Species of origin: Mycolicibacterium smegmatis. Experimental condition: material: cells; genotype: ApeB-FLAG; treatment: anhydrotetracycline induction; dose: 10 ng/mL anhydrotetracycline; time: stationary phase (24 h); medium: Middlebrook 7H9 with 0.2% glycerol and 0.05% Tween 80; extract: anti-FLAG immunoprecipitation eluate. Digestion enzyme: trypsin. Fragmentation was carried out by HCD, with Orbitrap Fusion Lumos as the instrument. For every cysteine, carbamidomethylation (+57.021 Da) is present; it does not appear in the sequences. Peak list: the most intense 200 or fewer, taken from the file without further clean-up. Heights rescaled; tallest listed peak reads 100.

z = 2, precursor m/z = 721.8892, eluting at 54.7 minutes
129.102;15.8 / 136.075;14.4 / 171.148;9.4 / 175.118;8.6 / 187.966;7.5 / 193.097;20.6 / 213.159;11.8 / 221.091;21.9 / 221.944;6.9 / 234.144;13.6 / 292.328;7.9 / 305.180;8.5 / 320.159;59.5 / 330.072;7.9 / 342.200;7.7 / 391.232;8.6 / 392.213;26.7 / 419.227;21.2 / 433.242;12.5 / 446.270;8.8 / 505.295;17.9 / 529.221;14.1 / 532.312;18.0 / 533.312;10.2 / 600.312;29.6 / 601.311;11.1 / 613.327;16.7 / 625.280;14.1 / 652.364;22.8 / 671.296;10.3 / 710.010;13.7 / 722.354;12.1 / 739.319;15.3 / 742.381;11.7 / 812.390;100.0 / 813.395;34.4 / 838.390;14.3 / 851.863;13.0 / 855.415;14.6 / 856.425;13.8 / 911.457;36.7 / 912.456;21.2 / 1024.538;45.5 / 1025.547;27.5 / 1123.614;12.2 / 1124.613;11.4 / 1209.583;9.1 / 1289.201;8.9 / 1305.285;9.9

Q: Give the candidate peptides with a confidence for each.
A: GYVVLVPDVYYR
Posterior probability: 0.99
Other possibilities: -

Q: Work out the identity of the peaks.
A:
immonium Y	136.075
y1+	175.118
a2+	193.097
int. VL	213.159
b2+	221.091
b3+	320.159
a4+	391.232
b4+	419.227
b5+	532.312
b5+ 13C	533.312
y4+	600.312
y4+ 13C	601.311
y6+	812.390
y6+ 13C	813.395
y7+	911.457
y7+ 13C	912.456
y8+	1024.538
y8+ 13C	1025.547
y9+	1123.614
y9+ 13C	1124.613

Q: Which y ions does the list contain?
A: y1, y4, y6, y7, y8 and y9.

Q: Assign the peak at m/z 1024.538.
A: m/z 1024.538 is labelled y8+, which refers to the last 8 residues (LVPDVYYR), charge 1+.

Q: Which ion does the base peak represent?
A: m/z 812.390 is due to y6+, that is, the last 6 residues (PDVYYR), charge 1+.

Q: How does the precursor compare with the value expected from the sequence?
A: Calculation gives m/z 721.8876, hence an error of +2.3 ppm.